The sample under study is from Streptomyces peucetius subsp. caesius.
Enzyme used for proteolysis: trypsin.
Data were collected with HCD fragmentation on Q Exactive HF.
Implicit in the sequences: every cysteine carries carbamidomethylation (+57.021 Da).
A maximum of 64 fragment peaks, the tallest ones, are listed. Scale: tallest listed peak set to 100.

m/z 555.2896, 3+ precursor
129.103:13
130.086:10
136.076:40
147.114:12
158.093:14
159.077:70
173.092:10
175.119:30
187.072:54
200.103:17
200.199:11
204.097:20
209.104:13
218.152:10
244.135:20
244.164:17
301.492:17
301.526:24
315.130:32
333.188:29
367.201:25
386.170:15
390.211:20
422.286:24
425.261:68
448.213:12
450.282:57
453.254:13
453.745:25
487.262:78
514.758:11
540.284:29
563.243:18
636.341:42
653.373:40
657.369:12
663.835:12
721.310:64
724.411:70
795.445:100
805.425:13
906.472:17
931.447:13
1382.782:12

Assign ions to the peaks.
y1 (175.119), y3 (333.188), y4 (448.213), y5 (563.243), y7 (721.310), y9 (931.447), y10++ (514.758), b2 (187.072), b6 (636.341), b7++ (367.201), y1-NH3 (158.093), a2 (159.077), int(PRPV) (450.282)

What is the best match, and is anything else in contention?
ADPRPVPPISADDTGR (highly likely, 90%)

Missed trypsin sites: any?
None.

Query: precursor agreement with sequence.
Since the calculated m/z is 555.2848, the error works out to +8.7 ppm.